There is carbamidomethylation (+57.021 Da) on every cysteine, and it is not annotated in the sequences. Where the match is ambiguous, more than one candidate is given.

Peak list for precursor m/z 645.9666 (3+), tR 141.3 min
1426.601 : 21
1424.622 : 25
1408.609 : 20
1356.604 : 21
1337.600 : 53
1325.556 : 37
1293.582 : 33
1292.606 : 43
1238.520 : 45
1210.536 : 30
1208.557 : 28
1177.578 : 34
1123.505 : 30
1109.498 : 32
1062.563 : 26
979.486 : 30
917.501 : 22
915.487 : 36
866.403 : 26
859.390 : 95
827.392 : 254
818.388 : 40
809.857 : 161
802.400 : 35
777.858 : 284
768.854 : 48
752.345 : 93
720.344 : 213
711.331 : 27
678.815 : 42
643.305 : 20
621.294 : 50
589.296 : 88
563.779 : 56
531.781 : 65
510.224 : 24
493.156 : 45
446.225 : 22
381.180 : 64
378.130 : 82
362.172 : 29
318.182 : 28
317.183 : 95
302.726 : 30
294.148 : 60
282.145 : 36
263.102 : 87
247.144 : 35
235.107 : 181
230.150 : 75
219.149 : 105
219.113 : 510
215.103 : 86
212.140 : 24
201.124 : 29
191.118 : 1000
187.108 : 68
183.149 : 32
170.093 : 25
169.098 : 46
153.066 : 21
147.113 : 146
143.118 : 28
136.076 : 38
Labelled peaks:
ion	m/z
y1	147.113
y2	294.148
y3	381.180
y4	510.224
y7	866.403
y8	979.486
y9++	563.779
y10++	621.294
y11	1356.604
y11++	678.815
y12++	752.345
y13++	809.857
y14++	859.390
b2	219.113
b3	318.182
y2-CH4SO	230.150
y3-CH4SO	317.183
y4-CH4SO	446.225
y7-CH4SO	802.400
y8-CH4SO	915.487
y9-CH4SO	1062.563
y9-CH4SO++	531.781
y10-CH4SO	1177.578
y10-CH4SO++	589.296
y11-CH4SO	1292.606
y12-CH4SO++	720.344
y13-CH4SO++	777.858
y14-CH4SO++	827.392
a2	191.118
internal-VD-CO	187.108
internal-VD	215.103
internal-FV-CO	219.149
internal-DF-CO	235.107
internal-FV	247.144
internal-DF	263.102
internal-FVD	362.172
internal-DFD	378.130
internal-DFDD	493.156
Possible peptides:
1. AFVDFDDFIRAEESM[Oxidation]K (near certain)
Mods: oxidation on M15
Precursor mass error: +3.1 ppm
Cleavages seen: 12 of 15
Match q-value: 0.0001
From protein: Protein phosphatase ppm-1.G (ppm-1.G, P49595)

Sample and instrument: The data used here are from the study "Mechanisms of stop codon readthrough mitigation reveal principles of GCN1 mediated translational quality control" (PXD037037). Organisms in this study: Caenorhabditis elegans and Homo sapiens. The proteins were cleaved with trypsin. The fragmentation method was HCD, and the measurements were made on Q Exactive HF.